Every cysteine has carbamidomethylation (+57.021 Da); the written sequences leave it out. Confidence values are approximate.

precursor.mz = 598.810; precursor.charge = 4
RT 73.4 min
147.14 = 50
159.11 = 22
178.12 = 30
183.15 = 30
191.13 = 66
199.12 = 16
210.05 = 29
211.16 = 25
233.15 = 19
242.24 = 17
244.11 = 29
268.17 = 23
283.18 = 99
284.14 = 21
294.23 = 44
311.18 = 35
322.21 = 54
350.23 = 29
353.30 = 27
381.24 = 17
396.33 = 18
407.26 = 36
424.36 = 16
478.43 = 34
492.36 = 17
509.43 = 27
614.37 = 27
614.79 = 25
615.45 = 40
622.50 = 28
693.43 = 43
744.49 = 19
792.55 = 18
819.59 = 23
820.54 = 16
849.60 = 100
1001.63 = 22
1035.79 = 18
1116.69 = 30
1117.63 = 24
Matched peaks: 147.14 [y1] | 294.23 [y2] | 407.26 [y3] | 478.43 [y4] | 615.45 [y5] | 744.49 [y6] | 1001.63 [y8] | 1116.69 [y9] | 311.18 [b2] | 424.36 [b3] | 819.59 [b7] | 283.18 [a2] | 396.33 [a3] | 1117.63 [y9 M+1]
Best match: YFIKPLGLTN[Deamidated]QDEQEHALFK (70%) or YFIKPLGLTNQ[Deamidated]DEQEHALFK (10%) or YFIKPLGLTNQDEQ[Deamidated]EHALFK (5%)
Observed mass: 2391.211 Da

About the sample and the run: Proteins were cut into peptides with trypsin. The fragmentation method was HCD. Fragments were measured at unit resolution, so match them within 0.5 m/z.